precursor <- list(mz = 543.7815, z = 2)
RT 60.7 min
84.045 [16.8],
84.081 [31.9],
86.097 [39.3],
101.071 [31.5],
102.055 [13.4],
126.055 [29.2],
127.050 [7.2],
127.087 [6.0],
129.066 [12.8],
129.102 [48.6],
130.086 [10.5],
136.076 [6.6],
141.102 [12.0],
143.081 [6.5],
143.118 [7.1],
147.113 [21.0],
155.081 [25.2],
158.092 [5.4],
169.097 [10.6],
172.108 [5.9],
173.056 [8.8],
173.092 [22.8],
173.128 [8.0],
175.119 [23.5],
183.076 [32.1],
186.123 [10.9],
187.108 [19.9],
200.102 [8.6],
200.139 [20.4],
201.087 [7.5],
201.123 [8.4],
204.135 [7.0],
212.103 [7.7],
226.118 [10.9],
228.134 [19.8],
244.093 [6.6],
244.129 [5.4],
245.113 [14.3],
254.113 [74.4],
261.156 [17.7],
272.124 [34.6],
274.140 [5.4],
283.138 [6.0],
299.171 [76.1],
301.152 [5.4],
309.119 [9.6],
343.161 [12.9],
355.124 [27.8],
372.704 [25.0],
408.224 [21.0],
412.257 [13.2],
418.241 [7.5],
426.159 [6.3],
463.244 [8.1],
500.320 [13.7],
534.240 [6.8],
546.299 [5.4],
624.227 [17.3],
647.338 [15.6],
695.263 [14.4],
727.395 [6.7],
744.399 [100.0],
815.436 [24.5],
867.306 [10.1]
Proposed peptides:
- (+42.01)-TQAPTQSGVR (very strong)
Modifications: acetylation on the N-terminus; Theoretical neutral mass: 1085.5465 Da; Matched intensity: 34%; Cleavages seen: 5 of 9; Measured neutral mass: 1085.548 Da; Stretches of unproven order: T1-Q2, P4-T5, S7-V9
Fragment matches: 84.05 [imm(Q-NH3)]; 101.07 [imm(Q)]; 158.09 [y1-NH3]; 175.12 [y1]; 244.13 [a2]; 254.11 [b2-H2O]; 272.12 [b2]; 343.16 [b3]; 372.70 [y7 2+]; 408.22 [y8 2+]; 418.24 [y4]; 463.24 [y9-H2O 2+]; 546.30 [y5]; 744.40 [y7]; 815.44 [y8]

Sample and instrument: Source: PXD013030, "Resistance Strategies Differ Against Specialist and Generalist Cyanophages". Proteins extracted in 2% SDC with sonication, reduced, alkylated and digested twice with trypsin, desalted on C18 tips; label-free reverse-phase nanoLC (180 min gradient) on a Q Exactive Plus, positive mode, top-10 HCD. The sample: organism: Synechococcus; treatment: cyanophage infection. Proteolysis was carried out with trypsin. Precursors were fragmented using HCD.